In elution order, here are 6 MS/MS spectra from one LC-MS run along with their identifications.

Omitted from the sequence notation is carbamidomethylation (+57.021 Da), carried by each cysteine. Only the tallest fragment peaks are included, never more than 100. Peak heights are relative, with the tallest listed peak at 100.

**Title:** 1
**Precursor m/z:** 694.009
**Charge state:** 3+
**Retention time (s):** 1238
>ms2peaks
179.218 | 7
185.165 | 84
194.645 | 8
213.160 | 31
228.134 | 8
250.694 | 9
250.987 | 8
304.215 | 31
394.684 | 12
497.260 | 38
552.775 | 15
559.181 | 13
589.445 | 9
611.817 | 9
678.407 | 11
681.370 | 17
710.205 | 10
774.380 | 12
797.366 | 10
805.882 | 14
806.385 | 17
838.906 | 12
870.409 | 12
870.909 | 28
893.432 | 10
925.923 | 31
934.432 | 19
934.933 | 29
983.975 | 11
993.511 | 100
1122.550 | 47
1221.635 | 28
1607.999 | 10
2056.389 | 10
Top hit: IVQEGNM(ox)AVEPSQSGYARK, 90%
Assigned peaks:
m/z 993.511: y9+
m/z 185.165: a2+
m/z 1122.550: y10+
m/z 497.260: y9++
m/z 213.160: b2+
m/z 925.923: y17-NH3++
m/z 934.933: y17++ iso1
m/z 1221.635: y11+
m/z 934.432: y17++
m/z 681.370: y6+
m/z 806.385: y15++ iso1
m/z 552.775: y10-H2O++
m/z 805.882: y15++
m/z 870.409: y16++
m/z 983.975: y18++
m/z 797.366: y15-NH3++
m/z 228.134: int VQ

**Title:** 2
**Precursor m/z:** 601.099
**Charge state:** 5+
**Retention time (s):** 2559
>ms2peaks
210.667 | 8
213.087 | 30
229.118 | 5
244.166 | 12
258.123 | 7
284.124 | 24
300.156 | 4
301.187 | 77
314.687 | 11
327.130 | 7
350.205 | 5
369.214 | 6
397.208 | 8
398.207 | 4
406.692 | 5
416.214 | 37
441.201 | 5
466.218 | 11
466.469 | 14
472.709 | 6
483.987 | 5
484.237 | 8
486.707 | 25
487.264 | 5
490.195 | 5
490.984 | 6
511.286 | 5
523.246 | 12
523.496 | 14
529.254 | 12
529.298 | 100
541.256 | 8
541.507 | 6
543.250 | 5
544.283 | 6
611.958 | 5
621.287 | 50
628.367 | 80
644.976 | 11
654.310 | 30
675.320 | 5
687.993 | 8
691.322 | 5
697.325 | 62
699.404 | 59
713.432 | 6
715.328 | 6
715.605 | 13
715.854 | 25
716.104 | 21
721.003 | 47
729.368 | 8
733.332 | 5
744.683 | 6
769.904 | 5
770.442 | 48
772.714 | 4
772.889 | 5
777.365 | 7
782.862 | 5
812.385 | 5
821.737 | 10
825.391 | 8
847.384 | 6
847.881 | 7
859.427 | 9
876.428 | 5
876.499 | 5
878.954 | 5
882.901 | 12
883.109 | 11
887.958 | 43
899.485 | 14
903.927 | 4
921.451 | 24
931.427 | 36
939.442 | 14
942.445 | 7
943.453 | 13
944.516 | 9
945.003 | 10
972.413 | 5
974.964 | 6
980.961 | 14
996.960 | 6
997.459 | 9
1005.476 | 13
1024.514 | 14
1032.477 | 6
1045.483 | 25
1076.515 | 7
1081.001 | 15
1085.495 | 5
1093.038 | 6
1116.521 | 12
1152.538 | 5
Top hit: AAPDALFMHCLPAHRGEEVEAAVIDGPK, 99%
Assigned peaks:
m/z 529.298: y5+
m/z 628.367: y6+
m/z 301.187: y3+
m/z 699.404: y7+
m/z 770.442: y8+
m/z 887.958: y17++
m/z 416.214: y4+
m/z 213.087: int PD
m/z 921.451: y25+++
m/z 284.124: int APD
m/z 899.485: y9+
m/z 1024.514: y19++
m/z 1116.521: b20++
m/z 244.166: y2+
m/z 314.687: y6++
m/z 883.109: y24+++
m/z 821.737: y22+++
m/z 859.427: y23+++
m/z 397.208: int PDAL
m/z 1093.038: y20++
m/z 744.683: b20+++
m/z 511.286: y5-H2O+
m/z 350.205: y7++
m/z 675.320: int PDALFM
m/z 878.954: y17-H2O++
m/z 229.118: int EV
m/z 300.156: int DAL
m/z 398.207: y4-H2O+
m/z 772.714: y21+++

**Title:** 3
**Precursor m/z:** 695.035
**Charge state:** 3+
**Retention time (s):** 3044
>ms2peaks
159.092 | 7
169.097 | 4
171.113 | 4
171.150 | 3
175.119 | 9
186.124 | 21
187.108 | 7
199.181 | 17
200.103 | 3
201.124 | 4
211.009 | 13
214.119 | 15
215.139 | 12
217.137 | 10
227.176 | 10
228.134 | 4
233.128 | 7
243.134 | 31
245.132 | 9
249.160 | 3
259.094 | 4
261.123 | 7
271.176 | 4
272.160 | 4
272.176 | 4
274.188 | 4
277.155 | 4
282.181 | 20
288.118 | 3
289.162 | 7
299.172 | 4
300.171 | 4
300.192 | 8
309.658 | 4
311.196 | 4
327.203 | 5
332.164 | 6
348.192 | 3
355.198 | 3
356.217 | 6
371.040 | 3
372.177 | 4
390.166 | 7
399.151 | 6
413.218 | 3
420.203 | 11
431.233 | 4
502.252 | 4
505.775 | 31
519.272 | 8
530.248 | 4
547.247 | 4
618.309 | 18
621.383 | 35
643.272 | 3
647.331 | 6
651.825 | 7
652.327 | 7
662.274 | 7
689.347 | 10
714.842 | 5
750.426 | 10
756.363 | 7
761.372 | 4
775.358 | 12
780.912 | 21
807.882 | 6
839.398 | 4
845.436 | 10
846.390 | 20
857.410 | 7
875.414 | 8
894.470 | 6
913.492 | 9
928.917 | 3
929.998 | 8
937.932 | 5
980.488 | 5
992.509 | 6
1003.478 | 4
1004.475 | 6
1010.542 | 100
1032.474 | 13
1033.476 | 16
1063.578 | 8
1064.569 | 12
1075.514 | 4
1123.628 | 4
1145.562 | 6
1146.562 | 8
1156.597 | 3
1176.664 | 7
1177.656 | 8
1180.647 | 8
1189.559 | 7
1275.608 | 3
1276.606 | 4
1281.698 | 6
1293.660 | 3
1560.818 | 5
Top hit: VSIMLEETGLPYEPHLVR, 99%
Assigned peaks:
m/z 1010.542: y8+
m/z 621.383: y5+
m/z 505.775: y8++
m/z 282.181: b3-H2O+
m/z 750.426: y6+
m/z 175.119: y1+
m/z 913.492: y7+
m/z 1180.647: y10+
m/z 300.192: b3+
m/z 187.108: b2+
m/z 390.166: int PYE
m/z 1281.698: y11+
m/z 332.164: int SIM
m/z 992.509: y17++
m/z 431.233: b4+
m/z 169.097: b2-H2O+
m/z 272.160: int TGL
m/z 1123.628: y9+
m/z 274.188: y2+
m/z 372.177: int LEE
m/z 311.196: y5++
m/z 413.218: b4-H2O+
m/z 288.118: int ETG

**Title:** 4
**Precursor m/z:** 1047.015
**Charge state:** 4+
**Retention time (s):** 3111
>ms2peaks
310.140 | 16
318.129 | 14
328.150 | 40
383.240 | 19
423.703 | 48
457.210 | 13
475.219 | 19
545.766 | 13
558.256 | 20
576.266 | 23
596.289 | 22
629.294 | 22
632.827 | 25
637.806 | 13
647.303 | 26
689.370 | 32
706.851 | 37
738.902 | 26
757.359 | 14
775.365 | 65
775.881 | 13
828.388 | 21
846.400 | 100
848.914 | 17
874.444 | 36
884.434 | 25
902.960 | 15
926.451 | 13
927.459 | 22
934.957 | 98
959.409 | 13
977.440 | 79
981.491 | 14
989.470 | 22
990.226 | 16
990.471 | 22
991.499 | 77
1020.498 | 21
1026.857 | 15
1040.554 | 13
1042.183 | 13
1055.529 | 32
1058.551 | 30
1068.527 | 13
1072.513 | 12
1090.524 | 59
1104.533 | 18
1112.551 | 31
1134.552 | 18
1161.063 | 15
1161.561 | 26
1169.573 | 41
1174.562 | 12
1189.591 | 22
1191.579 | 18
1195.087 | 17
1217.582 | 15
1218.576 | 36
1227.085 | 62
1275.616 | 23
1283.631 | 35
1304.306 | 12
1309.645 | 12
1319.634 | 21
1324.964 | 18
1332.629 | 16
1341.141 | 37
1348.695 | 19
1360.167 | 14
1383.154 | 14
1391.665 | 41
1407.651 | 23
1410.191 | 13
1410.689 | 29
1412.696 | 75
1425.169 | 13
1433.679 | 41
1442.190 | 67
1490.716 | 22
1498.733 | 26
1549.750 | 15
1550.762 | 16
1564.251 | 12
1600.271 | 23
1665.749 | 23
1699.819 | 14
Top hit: VLPETFTAQAMITTDLDNNQITAFHPGAM(ox)SQSQLNHVK, 98%
Assigned peaks:
m/z 934.957: y17++
m/z 991.499: y18++
m/z 1412.696: y13+
m/z 1442.190: y26++
m/z 1227.085: y22++
m/z 1391.665: y25++
m/z 1433.679: y26-NH3++
m/z 1169.573: y21++
m/z 328.150: int PET
m/z 1341.141: y24++
m/z 706.851: y13++
m/z 1218.576: y22-NH3++
m/z 1283.631: y23++
m/z 1055.529: y19++
m/z 1112.551: y20++
m/z 1058.551: b10+
m/z 1410.689: y26-CH4SO++ iso1
m/z 1498.733: y27++
m/z 647.303: int PETFTA
m/z 1161.561: y21-NH3++ iso1
m/z 884.434: y16++
m/z 576.266: int PETFT
m/z 1189.591: b11+
m/z 475.219: int PETF
m/z 1348.695: y13-CH4SO+
m/z 383.240: y3+
m/z 1324.964: y36+++
m/z 848.914: y15++
m/z 1195.087: y22-CH4SO++
m/z 310.140: int PET-H2O
m/z 1332.629: y24-NH3++
m/z 1550.762: y14+ iso1
m/z 902.960: y17-CH4SO++
m/z 1549.750: y14+
m/z 1161.063: y21-NH3++
m/z 1383.154: y25-NH3++
m/z 318.129: int TTD
m/z 926.451: y17-NH3++
m/z 1410.191: y26-CH4SO++
m/z 1040.554: y9+
m/z 1564.251: y28++

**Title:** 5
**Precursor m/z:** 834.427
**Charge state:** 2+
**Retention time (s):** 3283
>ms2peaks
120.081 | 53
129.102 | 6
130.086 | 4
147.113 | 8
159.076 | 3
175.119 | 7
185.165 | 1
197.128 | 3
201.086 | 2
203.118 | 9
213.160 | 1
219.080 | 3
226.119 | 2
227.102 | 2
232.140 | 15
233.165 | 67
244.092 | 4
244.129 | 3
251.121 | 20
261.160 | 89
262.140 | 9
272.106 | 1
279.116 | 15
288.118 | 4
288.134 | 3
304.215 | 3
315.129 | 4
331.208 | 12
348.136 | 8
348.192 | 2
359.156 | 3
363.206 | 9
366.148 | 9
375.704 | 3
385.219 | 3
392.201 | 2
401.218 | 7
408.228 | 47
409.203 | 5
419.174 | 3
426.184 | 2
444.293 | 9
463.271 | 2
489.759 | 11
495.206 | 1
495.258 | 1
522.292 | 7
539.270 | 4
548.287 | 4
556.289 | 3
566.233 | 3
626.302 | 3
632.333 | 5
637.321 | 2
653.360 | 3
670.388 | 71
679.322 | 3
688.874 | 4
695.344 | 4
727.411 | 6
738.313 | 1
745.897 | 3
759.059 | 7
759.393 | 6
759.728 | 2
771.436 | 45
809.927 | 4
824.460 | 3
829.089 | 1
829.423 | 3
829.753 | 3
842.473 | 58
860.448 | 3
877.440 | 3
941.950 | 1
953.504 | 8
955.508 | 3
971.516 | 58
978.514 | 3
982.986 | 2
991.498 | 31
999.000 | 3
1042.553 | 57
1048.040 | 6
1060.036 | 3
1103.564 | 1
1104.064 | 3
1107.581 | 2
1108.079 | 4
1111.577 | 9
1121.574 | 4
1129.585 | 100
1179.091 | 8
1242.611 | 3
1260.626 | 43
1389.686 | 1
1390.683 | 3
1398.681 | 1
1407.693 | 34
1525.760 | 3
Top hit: FIFMSAEATPEIVGR, 99%
Assigned peaks:
m/z 1129.585: y11+
m/z 261.160: b2+
m/z 670.388: y6+
m/z 233.165: a2+
m/z 971.516: y9+
m/z 842.473: y8+
m/z 1042.553: y10+
m/z 120.081: immonium F
m/z 408.228: b3+
m/z 771.436: y7+
m/z 1260.626: y12+
m/z 1407.693: y13+
m/z 251.121: int FM-CO
m/z 232.140: y2+
m/z 279.116: int FM
m/z 331.208: y3+
m/z 1111.577: y11-H2O+
m/z 366.148: int FMS
m/z 444.293: y4+
m/z 953.504: y9-H2O+
m/z 348.136: int FMS-H2O
m/z 175.119: y1+
m/z 695.344: y13-H2O++
m/z 288.118: int SAE
m/z 539.270: b4+
m/z 653.360: y6-NH3+
m/z 1242.611: y12-H2O+
m/z 359.156: int SAEA
m/z 824.460: y8-H2O+
m/z 159.076: int SA
m/z 219.080: int MS
m/z 626.302: b5+
m/z 679.322: b6-H2O+
m/z 556.289: y11-H2O++
m/z 392.201: int IFM
m/z 201.086: int AE
m/z 227.102: int PE
m/z 213.160: int IV
m/z 185.165: int IV-CO
m/z 1389.686: y13-H2O+
Probable co-eluting peptide: IDRPGARPDWVINQTFDLFDK (3+, m/z 835.10): y1+ 147.113, y2+ 262.140, b3+ 385.219, y4+ 522.292, y5+ 637.321, b9+ 978.514, y12+ 1525.760

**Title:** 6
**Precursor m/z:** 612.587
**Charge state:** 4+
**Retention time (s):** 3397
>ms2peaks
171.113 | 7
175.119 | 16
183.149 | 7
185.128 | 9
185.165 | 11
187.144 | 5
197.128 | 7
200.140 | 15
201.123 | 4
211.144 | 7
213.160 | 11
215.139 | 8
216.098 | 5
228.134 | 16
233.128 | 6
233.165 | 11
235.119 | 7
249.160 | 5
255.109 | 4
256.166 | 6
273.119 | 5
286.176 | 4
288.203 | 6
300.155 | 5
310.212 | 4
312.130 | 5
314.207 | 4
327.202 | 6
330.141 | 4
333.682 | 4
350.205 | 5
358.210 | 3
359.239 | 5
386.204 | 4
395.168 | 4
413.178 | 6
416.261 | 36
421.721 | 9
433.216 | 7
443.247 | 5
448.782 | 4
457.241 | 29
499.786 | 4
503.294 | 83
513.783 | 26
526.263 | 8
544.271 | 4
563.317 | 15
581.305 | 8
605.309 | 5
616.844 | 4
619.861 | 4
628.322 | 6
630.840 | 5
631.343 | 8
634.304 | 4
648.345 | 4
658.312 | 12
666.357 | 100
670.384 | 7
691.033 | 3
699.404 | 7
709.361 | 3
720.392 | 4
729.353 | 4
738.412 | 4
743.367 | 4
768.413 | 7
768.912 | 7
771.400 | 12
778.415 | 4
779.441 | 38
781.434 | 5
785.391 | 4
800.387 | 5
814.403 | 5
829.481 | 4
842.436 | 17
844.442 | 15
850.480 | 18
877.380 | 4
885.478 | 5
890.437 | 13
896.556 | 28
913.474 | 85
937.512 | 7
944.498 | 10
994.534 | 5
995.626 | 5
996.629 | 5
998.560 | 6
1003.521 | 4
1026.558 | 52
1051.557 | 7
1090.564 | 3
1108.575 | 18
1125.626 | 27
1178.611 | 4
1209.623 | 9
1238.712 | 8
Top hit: VGRTEDIAAIVLTGGGSALYSGAIR, 99%
Assigned peaks:
m/z 666.357: y6+
m/z 913.474: b9+
m/z 503.294: y5+
m/z 1026.558: b10+
m/z 779.441: y7+
m/z 416.261: y4+
m/z 457.241: b9++
m/z 1125.626: b11+
m/z 513.783: b10++
m/z 1108.575: y12+
m/z 850.480: y8+
m/z 842.436: b8+
m/z 175.119: y1+
m/z 563.317: b11++
m/z 771.400: b7+
m/z 658.312: b6+
m/z 185.165: int IV-CO
m/z 213.160: int IV
m/z 1209.623: y13+
m/z 421.721: b8++
m/z 185.128: int IA
m/z 215.139: int LT
m/z 1238.712: b12+
m/z 526.263: b5-NH3+
m/z 937.512: y9+
m/z 670.384: b13++
m/z 1051.557: y11+
m/z 197.128: int LT-H2O
m/z 288.203: y2+
m/z 998.560: a10+
m/z 256.166: int IAA
m/z 359.239: y3+
m/z 216.098: int TGG
m/z 994.534: y10+
m/z 605.309: y13++
m/z 273.119: int TGGG
m/z 187.144: int LT-CO
m/z 885.478: a9+
m/z 300.155: int DIA
m/z 333.682: y6++
m/z 386.204: b7++
m/z 314.207: int VLT
m/z 648.345: y6-H2O+
m/z 619.861: b12++
m/z 1090.564: y12-H2O+

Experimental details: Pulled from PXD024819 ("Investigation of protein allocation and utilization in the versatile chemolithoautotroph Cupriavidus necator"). The sample was sourced from Cupriavidus necator H16. Experimental condition: strain: H16 (DSM 428); genome: GCA_000009285.2; material: whole cells; setting: chemostat steady state; medium: minimal medium, ammonium limitation (fructose carbon source); dilution rate: 0.20 per hour. Enzymatic digestion was performed using trypsin. Mass spectrometer: Q Exactive HF. Fragmentation method: HCD.